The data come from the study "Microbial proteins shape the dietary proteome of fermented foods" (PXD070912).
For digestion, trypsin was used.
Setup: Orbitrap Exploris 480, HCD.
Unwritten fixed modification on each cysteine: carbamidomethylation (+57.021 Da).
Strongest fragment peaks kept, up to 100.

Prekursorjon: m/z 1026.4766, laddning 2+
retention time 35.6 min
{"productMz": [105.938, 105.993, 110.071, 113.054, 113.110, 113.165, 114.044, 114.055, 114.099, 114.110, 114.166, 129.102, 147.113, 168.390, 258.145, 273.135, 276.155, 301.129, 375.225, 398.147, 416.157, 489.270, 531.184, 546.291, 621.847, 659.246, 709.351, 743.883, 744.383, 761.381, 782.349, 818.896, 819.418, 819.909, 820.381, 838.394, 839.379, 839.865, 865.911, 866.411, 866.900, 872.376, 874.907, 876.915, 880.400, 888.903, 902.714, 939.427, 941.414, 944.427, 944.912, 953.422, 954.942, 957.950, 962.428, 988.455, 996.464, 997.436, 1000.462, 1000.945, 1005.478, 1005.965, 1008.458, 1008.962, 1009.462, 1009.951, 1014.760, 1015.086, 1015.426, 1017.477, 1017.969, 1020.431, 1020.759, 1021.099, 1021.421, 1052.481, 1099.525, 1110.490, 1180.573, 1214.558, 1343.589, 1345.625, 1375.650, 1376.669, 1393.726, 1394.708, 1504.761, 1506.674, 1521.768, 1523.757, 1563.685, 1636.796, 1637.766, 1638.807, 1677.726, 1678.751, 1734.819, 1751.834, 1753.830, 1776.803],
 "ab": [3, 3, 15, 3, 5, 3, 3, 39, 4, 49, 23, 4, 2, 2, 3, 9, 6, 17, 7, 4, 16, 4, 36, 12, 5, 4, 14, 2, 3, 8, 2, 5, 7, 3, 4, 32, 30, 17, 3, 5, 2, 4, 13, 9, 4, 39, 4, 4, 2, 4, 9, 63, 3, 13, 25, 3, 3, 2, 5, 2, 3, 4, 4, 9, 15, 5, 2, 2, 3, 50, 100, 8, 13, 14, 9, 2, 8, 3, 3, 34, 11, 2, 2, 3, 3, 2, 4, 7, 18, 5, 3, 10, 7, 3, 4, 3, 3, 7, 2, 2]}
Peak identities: imm(H) at 110.071; y1-18 at 129.102; y1 at 147.113; y2-18 at 258.145; a2 at 273.135; y2 at 276.155; b2 at 301.129; y3 at 375.225; b3-18 at 398.147; b3 at 416.157; y4 at 489.270; b4 at 531.184; y5 at 546.291; b5 at 659.246; y6 at 709.351; y13^2+ at 761.381; b13^2+ at 782.349; y14^2+ at 818.896; y7-18 at 820.381; y7 at 838.394; b14^2+ at 839.379; b7 at 872.376; b15-17^2+ at 880.400; b15^2+ at 888.903; b16-18^2+ at 944.427; b16-17^2+ at 944.912; y8 at 953.422; y16^2+ at 957.950; b8 at 1000.462; prec-18^2+ at 1017.477; prec-17^2+ at 1017.969; y9 at 1052.481; b9 at 1099.525; y10 at 1180.573; b10 at 1214.558; b11 at 1343.589; y12-17 at 1376.669; y12 at 1393.726; y13-17 at 1504.761; b12 at 1506.674; y13 at 1521.768; b13 at 1563.685; y14 at 1636.796; b14 at 1677.726; y15-17 at 1734.819; y15 at 1751.834; b15 at 1776.803
Putative peptide: HYDDQGRKVDEYGNVEK
Confidence in the match: almost certain
Not ruled out: none found
Mods: none; Theoretical neutral mass: 2050.9344 Da; Mass error: +2.0 ppm; Matched intensity: 63%; Bonds covered: 15 of 16; Order not fixed by the main ion series: G6-R7